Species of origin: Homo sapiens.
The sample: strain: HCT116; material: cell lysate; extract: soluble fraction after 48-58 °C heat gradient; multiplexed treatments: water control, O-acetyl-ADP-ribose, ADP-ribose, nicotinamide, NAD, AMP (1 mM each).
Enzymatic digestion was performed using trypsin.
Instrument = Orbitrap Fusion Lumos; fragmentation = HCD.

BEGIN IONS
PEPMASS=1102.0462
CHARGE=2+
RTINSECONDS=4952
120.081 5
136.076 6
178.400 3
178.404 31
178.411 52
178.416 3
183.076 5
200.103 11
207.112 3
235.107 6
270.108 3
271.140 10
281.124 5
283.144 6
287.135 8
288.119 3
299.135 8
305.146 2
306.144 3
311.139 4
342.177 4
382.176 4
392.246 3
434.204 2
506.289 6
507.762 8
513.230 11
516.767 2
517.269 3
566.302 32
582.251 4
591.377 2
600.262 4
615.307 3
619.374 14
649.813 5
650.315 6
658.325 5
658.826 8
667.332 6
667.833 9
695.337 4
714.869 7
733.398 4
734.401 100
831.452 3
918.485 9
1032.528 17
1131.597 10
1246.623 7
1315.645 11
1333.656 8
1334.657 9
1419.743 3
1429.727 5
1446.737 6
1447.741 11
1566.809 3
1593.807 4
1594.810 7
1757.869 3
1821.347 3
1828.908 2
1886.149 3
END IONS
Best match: [TMTpro]-SNLDPSNVDSLFYAAQAS
Probability: 0.99
Modifications: a TMTpro tag on the N-terminus; Precursor error: +0.6 ppm; Explained intensity: 58%; Source protein: Dolichyl-diphosphooligosaccharide--protein glycosyltransferase subunit 2 (RPN2, P04844); Location: 77-94; Observed mass: 2202.078 Da
Annotation: y3 305.15; b1 392.25; b2 506.29; b3 619.37; b4 734.40; b5 831.45; b6 918.49; b7 1032.53; b8 1131.60; b9 1246.62; b10 1333.66; b11 1446.74; b12 1593.81; y3-H2O 287.14; y3-NH3 288.12; b10-H2O 1315.65; a3 591.38; AQ internal 200.10; YA-CO internal 207.11; YA internal 235.11; AAQ internal 271.14; PSN-H2O internal 281.12; FY-CO internal 283.14; PSN internal 299.14; YAA internal 306.14; FY internal 311.14; AAQA internal 342.18; FYA internal 382.18; YAAQ internal 434.20; PSNVD internal 513.23; PSNVDS internal 600.26; immonium F 120.08; immonium Y 136.08; b10 isotope 1334.66; b12 isotope 1594.81